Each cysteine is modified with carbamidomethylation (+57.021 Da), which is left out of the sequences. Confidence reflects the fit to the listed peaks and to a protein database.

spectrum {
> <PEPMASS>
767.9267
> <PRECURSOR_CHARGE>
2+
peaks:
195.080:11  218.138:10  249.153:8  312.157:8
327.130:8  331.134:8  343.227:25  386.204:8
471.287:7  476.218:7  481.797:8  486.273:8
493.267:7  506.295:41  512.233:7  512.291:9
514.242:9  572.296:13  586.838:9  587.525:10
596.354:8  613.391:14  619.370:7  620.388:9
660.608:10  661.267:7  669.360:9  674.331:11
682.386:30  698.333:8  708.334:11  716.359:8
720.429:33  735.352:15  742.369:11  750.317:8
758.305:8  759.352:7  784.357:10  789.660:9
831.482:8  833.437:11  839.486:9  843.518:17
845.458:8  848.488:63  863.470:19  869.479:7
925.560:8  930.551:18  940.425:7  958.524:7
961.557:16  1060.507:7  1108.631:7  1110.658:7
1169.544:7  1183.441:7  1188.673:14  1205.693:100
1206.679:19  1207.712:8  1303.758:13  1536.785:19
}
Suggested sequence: ETVPFIQTIYPVK (prob. 0.99)
Calculated monoisotopic mass: 1533.8443 Da | Mass error: -3.5 ppm | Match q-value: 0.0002 | Source protein: Dynein axonemal heavy chain 3 (Dnah3, Q8BW94) | Residues: 1193-1205 | Organism: Mus musculus | Observed mass: 1533.839 Da
Fragment ions: 312.157 b(3)-18; 343.227 y(3); 506.295 y(4); 619.370 y(5); 669.360 b(6)-18; 720.429 y(6); 848.488 y(7); 961.557 y(8); 1108.631 y(9); 1188.673 y(10)-17; 1205.693 y(10)

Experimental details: Sample species: Mus musculus. Enzymatic digestion was performed using trypsin. Acquisition was done on timsTOF Pro. Note that fragments of known charge are reported as if singly charged.